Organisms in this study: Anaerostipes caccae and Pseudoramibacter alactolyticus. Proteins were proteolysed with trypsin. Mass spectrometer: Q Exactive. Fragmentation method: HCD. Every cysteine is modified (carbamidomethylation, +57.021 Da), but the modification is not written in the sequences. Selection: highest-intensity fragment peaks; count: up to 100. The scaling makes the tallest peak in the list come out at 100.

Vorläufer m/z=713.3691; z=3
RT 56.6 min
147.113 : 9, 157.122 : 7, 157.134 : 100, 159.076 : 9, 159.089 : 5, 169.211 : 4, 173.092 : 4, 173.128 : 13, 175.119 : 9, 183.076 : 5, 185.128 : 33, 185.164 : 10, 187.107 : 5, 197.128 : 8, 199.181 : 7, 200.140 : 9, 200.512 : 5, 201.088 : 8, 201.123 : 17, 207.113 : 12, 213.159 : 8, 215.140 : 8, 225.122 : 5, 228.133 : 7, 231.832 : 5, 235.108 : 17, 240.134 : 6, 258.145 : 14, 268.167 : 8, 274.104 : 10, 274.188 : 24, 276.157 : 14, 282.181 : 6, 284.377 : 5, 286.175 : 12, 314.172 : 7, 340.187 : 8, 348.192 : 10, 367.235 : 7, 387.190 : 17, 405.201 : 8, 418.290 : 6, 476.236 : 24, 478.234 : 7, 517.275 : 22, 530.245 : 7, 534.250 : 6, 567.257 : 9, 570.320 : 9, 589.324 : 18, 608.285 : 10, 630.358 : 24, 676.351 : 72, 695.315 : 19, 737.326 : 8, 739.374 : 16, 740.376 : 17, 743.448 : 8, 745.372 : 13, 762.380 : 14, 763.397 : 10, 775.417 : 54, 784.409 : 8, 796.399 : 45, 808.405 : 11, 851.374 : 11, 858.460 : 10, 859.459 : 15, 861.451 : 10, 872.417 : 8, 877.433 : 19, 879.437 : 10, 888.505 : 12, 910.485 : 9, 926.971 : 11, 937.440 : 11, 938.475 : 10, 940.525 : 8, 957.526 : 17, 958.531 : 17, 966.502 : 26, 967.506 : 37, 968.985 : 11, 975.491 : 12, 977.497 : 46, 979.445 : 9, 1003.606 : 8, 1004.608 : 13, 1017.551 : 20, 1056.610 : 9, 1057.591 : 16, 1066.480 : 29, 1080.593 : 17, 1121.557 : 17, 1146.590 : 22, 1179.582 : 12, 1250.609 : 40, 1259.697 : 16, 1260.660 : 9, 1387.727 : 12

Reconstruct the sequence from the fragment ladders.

The precursor m/z of 713.3691 at charge 3+ translates to a neutral mass of 2137.085 Da.

Here is the y series, read from the C-terminus and starting from water plus a proton (19.018):
y1 147.113: +128.095 = K
y2 276.157: +129.044 = E
y3 405.201: +129.044 = E
y4 476.236: +71.035 = A
y5 589.324: +113.088 = L/I
y6 676.351: +87.027 = S
y7 775.417: +99.066 = V
y8 888.505: +113.088 = L/I
y9 1017.551: +129.046 = E
y10 1146.590: +129.039 = E
y12 1387.727: +241.137 = a gap consistent with L/I + Q
Last y ion to MH+: 750.37 = a gap that this step does not resolve

b series | from N-terminus | start H+ (1.007):
b2 185.128: +184.121 = a gap consistent with A + L/I
b3 286.175: +101.047 = T
b ion 879.437: +593.262 = a gap that this step does not resolve
b ion 1121.557: +242.120 = a gap consistent with E + L/I, or K + N, or N + Q
b ion 1250.609: +129.052 = E

Across the two ladders, b 286.175 to the complement of y 1387.727: 465.20 = a gap that this step does not resolve
Across the two ladders, b 879.437 to the complement of y 1387.727: 128.06 = Q
Across the two ladders, b 879.437 to the complement of y 1146.590: 113.07 = L/I

From these steps alone: <gap 184.121>T<gap 465.20>QLEELVSLAEEK. L is written for L/I.

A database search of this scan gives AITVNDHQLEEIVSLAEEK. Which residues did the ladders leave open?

184.121: AI, 184.121 by calculation
465.20: VNDH, 465.197 by calculation
The peptide's calculated mass is 2137.090 Da.

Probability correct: 0.99
What each peak is: y1 147.113; a2 157.134; int. AE-CO 173.092; int. TV-CO 173.128; int. AE-H2O 183.076; b2 185.128; int. IV-CO 185.164; int. VS 187.107; int. IT-H2O 197.128; int. AE 201.088; int. TV 201.123; int. IV 213.159; int. IT 215.140; y2-H2O 258.145; b3-H2O 268.167; y2 276.157; b3 286.175; int. LAE 314.172; b4-H2O 367.235; y3-H2O 387.190; y3 405.201; y4 476.236; y5 589.324; y6 676.351; y7 775.417; b16-H2O++ 858.460; y15++ 877.433; b8 879.437; y8 888.505; y16++ 926.971; y17-NH3++ 968.985; b9-NH3 975.491; y17++ 977.497; y9 1017.551; b10 1121.557; y10 1146.590; b11 1250.609; y11 1259.697; y12 1387.727